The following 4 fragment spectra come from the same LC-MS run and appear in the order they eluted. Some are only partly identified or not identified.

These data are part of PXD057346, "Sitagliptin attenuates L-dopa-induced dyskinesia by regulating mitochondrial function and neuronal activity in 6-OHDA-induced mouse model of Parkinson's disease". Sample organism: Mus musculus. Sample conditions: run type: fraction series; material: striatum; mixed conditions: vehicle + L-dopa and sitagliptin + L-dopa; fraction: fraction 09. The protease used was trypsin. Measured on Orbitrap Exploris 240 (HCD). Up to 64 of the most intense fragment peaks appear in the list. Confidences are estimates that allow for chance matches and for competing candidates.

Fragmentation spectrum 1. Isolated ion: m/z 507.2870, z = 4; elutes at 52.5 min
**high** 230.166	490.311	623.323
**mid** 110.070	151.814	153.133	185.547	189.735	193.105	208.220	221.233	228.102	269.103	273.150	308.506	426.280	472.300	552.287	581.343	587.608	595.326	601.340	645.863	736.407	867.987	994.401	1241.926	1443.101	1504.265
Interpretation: unknown

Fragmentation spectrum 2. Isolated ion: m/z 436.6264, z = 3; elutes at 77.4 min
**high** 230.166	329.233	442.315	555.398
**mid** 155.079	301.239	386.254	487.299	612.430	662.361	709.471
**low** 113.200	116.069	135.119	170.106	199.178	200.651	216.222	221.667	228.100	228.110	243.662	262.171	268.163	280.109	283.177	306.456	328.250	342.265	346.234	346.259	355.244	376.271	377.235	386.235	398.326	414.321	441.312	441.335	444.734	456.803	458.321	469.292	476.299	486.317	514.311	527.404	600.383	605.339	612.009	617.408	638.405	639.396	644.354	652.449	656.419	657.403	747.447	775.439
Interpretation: no reliable match

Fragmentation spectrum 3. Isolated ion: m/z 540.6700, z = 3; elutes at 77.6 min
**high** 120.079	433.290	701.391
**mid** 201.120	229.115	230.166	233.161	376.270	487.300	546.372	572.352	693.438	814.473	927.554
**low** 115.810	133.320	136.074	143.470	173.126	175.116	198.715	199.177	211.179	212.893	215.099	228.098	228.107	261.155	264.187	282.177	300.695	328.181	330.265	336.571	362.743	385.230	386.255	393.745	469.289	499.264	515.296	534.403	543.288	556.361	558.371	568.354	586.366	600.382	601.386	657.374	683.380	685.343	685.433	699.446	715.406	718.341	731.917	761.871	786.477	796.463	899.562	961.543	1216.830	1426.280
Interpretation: none found

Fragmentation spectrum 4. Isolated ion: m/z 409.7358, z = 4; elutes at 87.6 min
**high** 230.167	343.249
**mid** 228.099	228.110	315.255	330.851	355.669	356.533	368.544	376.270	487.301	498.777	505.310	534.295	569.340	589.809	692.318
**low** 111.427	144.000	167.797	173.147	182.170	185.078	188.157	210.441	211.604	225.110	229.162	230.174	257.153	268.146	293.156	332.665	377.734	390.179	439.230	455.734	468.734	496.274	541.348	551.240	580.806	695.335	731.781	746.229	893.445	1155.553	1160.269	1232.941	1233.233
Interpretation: no confident match